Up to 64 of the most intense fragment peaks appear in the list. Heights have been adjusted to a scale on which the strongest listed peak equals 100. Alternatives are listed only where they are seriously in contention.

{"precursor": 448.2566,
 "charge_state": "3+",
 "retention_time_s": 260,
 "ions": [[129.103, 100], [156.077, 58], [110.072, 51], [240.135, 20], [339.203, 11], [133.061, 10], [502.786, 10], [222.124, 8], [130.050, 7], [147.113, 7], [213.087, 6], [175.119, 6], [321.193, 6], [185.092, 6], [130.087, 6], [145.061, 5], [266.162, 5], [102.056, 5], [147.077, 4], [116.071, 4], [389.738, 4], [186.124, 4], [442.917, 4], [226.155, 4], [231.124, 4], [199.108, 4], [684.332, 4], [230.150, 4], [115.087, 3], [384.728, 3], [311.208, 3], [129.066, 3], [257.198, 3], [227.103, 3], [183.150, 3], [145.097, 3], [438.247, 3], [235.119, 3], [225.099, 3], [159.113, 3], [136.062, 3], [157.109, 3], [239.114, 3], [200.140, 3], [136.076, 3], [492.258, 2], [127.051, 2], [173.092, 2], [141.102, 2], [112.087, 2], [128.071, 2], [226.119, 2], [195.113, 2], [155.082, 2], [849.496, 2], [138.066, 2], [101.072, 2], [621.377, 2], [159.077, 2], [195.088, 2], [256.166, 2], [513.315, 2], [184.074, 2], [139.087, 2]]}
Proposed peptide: [-17.0265]-QKVPEHKTKKH
Chance of being right: 95%
Monoisotopic mass: 1341.7517 Da; Mass error: -2.8 ppm; Bond coverage: 5 of 10; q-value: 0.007; Neutral mass: 1341.748 Da; Order not fixed by the main ion series: Q1-K2, P4-E5, H6-K7, T8-K10
Peaks accounted for: 101.072 [imm(Q)]; 102.056 [imm(E)]; 110.072 [imm(H)]; 138.066 [y1-H2O]; 156.077 [y1]; 222.124 [b2-H2O]; 240.135 [b2]; 266.162 [y2-H2O]; 311.208 [a3]; 321.193 [b3-H2O]; 339.203 [b3]; 389.738 [y6++]; 492.258 [PEHK internal]; 502.786 [y8++]; 513.315 [y4]

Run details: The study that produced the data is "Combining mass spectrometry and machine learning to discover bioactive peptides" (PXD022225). The sample originates from Mus musculus. Digestion protocol: none (no protease). Fragmentation by HCD.